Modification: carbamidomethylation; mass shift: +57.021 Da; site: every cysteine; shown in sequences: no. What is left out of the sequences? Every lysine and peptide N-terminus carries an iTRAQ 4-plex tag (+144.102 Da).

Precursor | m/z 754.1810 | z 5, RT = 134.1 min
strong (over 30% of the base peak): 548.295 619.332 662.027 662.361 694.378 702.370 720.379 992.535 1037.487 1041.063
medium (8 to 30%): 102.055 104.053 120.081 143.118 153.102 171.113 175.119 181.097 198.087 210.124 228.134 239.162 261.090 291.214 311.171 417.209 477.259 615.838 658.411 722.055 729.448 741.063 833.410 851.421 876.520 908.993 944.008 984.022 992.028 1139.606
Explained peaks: 992.535 [y17^2+], 694.378 [y18^3+], 1037.487 [b9], 1041.063 [y18^2+], 619.332 [b5], 548.295 [b4], 662.361 [y17^3+ iso1], 720.379 [b6], 702.370 [b6-H2O], 662.027 [y17^3+], 658.411 [y4], 104.053 [immonium M], 477.259 [b3], 120.081 [immonium F], 944.008 [y16^2+], 171.113 [internal-GI], 175.119 [y1], 984.022 [y17-NH3^2+], 1139.606 [y21-H3PO4^2+], 261.090 [internal-ME], 102.055 [immonium E], 615.838 [y10^2+], 876.520 [y6], 228.134 [internal-GIG], 851.421 [b7], 729.448 [y5], 143.118 [internal-GI-CO], 833.410 [b7-H2O]
ID: FGQAATMEGIGAIGGT(+79.97)PPAFNRPAPGAEFAPNKR
Match probability: 0.90
PTMs: phosphorylation on T16
Chemical formula: C159[13C]6H257N46[15N]2O49PS
Mass error: -0.2 ppm
Protein: Non-POU domain-containing octamer-binding protein (Nono, Q99K48)
Residues: 437-470
Taxon: Mus musculus
Neutral mass: 3765.869 Da

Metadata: The sample originates from Mus musculus. Experimental condition: material: primary astrocytes; extract: singly phosphorylated peptides; fraction: 2. Protease for the digest: trypsin. Measured on Q Exactive.